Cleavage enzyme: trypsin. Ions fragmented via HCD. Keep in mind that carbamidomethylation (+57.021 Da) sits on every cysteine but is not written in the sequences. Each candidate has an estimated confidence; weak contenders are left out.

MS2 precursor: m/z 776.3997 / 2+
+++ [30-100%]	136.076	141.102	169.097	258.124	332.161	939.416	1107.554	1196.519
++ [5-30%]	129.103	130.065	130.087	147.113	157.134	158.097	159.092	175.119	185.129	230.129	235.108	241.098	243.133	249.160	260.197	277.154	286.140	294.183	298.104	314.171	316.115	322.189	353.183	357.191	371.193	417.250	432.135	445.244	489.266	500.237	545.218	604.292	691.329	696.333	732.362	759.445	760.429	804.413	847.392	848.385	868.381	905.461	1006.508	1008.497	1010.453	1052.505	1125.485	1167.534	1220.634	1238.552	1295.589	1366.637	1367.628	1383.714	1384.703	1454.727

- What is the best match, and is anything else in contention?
  PAYLTTTLSDNDLK
Confidence: almost certain, 99%

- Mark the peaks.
  - y(1) +K, 147.113
- y(2) +L, 260.197
- y(4) +ND, 489.266
- y(5) +D, 604.292
- y(6) +S, 691.329
- y(7) +L, 804.413
- y(8) +T, 905.461
- y(9) +T, 1006.508
- y(10) +T, 1107.554
- y(11) +L, 1220.634
- y(12) +Y, 1383.714
- y(13) +A, 1454.727
- b(2) +PA, 169.097
- b(3) +Y, 332.161
- b(4) +L, 445.244
- y(1)-18, 129.103
- y(1)-17, 130.087
- a(2), 141.102
- a(4), 417.250
- int AY, 235.108
- int YL-28, 249.160
- int YL, 277.154
- int SDND, 432.135
- imm. Y, 136.076